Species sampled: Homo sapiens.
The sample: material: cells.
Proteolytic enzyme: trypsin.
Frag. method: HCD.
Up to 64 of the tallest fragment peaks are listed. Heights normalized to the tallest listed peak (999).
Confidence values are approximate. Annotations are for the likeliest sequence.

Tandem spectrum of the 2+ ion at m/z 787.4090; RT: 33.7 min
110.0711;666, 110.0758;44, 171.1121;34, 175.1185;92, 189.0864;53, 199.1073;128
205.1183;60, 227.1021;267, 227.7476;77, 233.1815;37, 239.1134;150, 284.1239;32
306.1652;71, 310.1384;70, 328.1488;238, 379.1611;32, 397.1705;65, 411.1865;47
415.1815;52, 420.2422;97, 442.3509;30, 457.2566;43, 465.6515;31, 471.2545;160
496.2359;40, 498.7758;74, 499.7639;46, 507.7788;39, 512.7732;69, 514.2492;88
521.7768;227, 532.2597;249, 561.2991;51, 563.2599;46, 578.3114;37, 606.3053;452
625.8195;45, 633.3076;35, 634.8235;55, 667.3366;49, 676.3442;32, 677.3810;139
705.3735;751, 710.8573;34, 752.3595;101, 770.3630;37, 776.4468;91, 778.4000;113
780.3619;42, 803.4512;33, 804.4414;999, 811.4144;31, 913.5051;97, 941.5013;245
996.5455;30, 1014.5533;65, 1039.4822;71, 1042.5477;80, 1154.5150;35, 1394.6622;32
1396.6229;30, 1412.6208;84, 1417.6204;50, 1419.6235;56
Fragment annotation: 110.0711 imm. H; 171.1121 internal-TP-CO; 189.0864 internal-TS; 199.1073 internal-TP; 205.1183 y2; 227.1021 internal-PE; 239.1134 internal-HT; 306.1652 y3; 310.1384 internal-TPE-H2O; 328.1488 internal-TPE; 415.1815 internal-PETS; 420.2422 b1; 471.2545 b6^2+; 512.7732 b7-H2O^2+; 514.2492 y5-H2O; 521.7768 b7^2+; 532.2597 y5; 561.2991 b8-H2O^2+; 578.3114 a3; 606.3053 b3; 625.8195 b9-H2O^2+; 633.3076 y6; 634.8235 b9^2+; 676.3442 b10-H2O^2+; 677.3810 a4; 705.3735 b4; 752.3595 y7-H2O; 770.3630 y7; 776.4468 a5; 778.4000 prec-H2O^2+; 804.4414 b5; 913.5051 a6; 941.5013 b6; 1014.5533 a7; 1042.5477 b7
Peptide candidates:
- [+304.2071]-N[+0.9840]GEVVHTPETSV, probability 99%
Modifications: a TMTpro tag on the N-terminus and deamidation on N1 | Molecular formula: C61[13C]7H109N15[15N]2O25 | Monoisotopic mass: 1572.7956 Da | Explained intensity: 82% | Bond coverage: 8 of 11 | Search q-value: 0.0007 | Species: Homo sapiens | Precursor neutral mass: 1572.803 Da | Order taken from the database: G2-E3, P8-E9, S11-V12